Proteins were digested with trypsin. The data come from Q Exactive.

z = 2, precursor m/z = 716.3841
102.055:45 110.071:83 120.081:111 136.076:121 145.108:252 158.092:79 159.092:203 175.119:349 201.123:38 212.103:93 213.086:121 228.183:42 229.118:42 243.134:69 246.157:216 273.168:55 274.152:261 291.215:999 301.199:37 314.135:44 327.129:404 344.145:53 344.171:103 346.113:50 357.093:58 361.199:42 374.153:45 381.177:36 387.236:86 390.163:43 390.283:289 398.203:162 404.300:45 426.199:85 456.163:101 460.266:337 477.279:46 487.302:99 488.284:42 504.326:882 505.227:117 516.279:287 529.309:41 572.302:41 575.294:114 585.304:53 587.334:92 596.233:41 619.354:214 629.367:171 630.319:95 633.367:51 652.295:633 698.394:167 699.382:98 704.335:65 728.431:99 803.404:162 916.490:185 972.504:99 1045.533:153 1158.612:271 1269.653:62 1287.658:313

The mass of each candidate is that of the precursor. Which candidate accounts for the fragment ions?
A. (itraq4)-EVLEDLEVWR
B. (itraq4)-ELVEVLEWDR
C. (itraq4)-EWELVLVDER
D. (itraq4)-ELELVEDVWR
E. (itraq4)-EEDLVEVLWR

Option D. Matches among the b and y ions: 6 for A, 5 for B, 3 for C, 15 for D and 4 for E.

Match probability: 99%
Annotation: imm. E 102.055, tag ion 145.108, y1-NH3 158.092, imm. W 159.092, y1 175.119, a1 246.157, b1 274.152, VED internal 344.145, y2-NH3 344.171, y2 361.199, b2 387.236, y3 460.266, a3 488.284, b3 516.279, y4 575.294, b4 629.367, y5 704.335, b5 728.431, y6 803.404, y7 916.490, b7 972.504, y8 1045.533, y9 1158.612